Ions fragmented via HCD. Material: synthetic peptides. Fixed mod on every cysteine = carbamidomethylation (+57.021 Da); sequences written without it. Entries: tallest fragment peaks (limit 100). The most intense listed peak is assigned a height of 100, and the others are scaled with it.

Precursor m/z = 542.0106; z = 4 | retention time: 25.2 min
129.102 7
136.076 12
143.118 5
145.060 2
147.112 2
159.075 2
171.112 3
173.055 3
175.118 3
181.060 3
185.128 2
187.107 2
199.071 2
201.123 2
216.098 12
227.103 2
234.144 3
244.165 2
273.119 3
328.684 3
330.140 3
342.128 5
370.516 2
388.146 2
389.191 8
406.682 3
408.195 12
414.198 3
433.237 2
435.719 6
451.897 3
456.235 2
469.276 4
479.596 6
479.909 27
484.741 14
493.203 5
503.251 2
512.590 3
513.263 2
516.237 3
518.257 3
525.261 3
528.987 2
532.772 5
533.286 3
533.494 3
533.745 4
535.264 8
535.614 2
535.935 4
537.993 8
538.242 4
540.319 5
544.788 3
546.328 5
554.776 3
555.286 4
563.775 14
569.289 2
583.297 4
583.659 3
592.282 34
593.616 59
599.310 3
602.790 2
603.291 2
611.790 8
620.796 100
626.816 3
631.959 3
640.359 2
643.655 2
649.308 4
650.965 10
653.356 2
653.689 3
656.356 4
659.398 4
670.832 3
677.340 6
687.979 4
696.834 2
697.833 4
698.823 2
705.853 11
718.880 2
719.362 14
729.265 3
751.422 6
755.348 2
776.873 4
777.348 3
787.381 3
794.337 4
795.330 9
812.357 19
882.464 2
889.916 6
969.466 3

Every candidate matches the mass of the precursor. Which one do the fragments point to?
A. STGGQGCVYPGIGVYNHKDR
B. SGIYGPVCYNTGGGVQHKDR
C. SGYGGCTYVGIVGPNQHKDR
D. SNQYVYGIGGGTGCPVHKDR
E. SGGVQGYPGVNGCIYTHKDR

SNQYVYGIGGGTGCPVHKDR, choice D. b and y ions matched in the spectrum: 1 for A, 2 for B, 2 for C, 18 for D and 4 for E.

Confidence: 95%
Annotated peaks:
| m/z | ion |
|---|---|
| 136.076 | imm Y |
| 143.118 | internal-GI-CO |
| 159.075 | internal-GT |
| 171.112 | internal-GI |
| 175.118 | y1 |
| 216.098 | internal-GGT |
| 273.119 | y2-NH3 |
| 330.140 | b3 |
| 414.198 | y12+++ |
| 451.897 | y13+++ |
| 456.235 | y7++ |
| 484.741 | y8++ |
| 493.203 | b4 |
| 525.261 | y15+++ |
| 535.264 | y9++ |
| 554.776 | y10-H2O++ |
| 563.775 | y10++ |
| 592.282 | b5 |
| 611.790 | y12-H2O++ |
| 620.796 | y12++ |
| 677.340 | y13++ |
| 696.834 | y14-H2O++ |
| 705.853 | y14++ |
| 751.422 | y6 |
| 755.348 | b6 |
| 787.381 | y15++ |
| 794.337 | b7-H2O |
| 795.330 | b7-NH3 |
| 812.357 | b7 |